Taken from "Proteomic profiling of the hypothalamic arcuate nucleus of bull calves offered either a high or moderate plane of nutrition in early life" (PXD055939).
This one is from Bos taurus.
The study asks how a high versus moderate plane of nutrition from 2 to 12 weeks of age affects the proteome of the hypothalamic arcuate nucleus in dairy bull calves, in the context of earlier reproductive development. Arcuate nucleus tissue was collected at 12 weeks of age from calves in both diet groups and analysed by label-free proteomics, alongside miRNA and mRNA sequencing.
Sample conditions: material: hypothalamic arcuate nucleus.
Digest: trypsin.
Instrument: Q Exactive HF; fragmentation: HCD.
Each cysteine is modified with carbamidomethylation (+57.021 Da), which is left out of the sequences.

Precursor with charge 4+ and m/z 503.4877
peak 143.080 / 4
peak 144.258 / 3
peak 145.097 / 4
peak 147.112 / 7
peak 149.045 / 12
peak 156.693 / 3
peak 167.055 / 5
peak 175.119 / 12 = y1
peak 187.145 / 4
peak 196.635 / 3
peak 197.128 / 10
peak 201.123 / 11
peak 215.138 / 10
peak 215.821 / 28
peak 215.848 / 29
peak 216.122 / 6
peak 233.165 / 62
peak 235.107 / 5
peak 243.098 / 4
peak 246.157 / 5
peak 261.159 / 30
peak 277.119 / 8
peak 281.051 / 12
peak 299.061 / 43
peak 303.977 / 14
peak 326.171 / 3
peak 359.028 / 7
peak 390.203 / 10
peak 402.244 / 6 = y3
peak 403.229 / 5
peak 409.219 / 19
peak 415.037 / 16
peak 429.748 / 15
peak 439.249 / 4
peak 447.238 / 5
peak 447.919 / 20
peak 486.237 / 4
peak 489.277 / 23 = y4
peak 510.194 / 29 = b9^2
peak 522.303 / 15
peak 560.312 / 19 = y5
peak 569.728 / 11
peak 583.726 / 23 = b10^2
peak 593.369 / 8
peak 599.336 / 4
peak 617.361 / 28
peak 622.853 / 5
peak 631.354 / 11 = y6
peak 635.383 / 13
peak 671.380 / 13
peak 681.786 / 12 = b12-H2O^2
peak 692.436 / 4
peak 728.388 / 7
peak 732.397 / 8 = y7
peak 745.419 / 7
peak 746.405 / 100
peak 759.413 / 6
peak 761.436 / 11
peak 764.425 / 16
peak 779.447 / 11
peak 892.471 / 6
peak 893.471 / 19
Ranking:
- DDDHNGHIDFITAASNLR [90%]
Mods: none | Theoretical neutral mass: 2009.9191 Da | Precursor error: +1.3 ppm | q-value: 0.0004 | Source protein: Ubiquitin-like modifier-activating enzyme 6 (UBA6, A4FV03) | Taxon: Bos taurus | Precursor neutral mass: 2009.922 Da | Order not fixed by the main ion series: D1-D9, N16-L17